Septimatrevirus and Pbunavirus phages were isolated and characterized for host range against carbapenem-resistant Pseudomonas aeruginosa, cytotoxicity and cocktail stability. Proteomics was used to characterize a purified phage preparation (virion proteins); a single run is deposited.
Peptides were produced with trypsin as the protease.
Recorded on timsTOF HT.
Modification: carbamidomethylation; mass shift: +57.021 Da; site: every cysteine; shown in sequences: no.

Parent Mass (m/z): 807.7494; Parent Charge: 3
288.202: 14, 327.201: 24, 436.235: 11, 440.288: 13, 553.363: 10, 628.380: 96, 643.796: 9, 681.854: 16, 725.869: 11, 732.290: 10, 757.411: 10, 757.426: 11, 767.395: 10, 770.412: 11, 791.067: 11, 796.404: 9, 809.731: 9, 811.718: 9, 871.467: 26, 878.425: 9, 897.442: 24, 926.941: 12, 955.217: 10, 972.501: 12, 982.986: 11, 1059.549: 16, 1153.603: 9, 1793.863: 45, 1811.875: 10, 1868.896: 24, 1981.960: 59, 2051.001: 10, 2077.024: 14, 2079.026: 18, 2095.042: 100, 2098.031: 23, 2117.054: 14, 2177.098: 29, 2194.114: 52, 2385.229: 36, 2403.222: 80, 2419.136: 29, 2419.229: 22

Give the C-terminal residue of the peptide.
Arginine [R].

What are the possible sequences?
NLVIIGGHVTDNESTNEPSGVIR, confident, 99%

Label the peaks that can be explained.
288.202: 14 y2, 327.201: 24 b3, 436.235: 11 y8++, 440.288: 13 b4, 553.363: 10 b5, 628.380: 96 y6, 643.796: 9 unknown, 681.854: 16 b13++, 725.869: 11 unknown, 732.290: 10 unknown, 757.411: 10 unknown, 757.426: 11 y7, 767.395: 10 b15-NH3++, 770.412: 11 unknown, 791.067: 11 unknown, 796.404: 9 unknown, 809.731: 9 unknown, 811.718: 9 unknown, 871.467: 26 y8, 878.425: 9 unknown, 897.442: 24 b17++, 926.941: 12 unknown, 955.217: 10 unknown, 972.501: 12 y9, 982.986: 11 y19-NH3++, 1059.549: 16 y10, 1153.603: 9 unknown, 1793.863: 45 b17, 1811.875: 10 y17, 1868.896: 24 y18, 1981.960: 59 y19, 2051.001: 10 unknown, 2077.024: 14 y20-H2O, 2079.026: 18 unknown, 2095.042: 100 y20, 2098.031: 23 unknown, 2117.054: 14 b21-NH3, 2177.098: 29 y21-NH3, 2194.114: 52 y21, 2385.229: 36 unknown, 2403.222: 80 unknown, 2419.136: 29 unknown, 2419.229: 22 unknown

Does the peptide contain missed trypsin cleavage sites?
There are none.

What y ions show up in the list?
y2, y6, y7, y8, y9, y10, y17, y18, y19, y20 and y21.

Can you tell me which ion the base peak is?
m/z: 2095.042 | Ion: y20 | Description: the last 20 residues (IIGGHVTDNESTNEPSGVIR), charge 1+

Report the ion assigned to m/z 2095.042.
The peak at m/z 2095.042 is the ion y20, which here means the last 20 residues (IIGGHVTDNESTNEPSGVIR), charge 1+.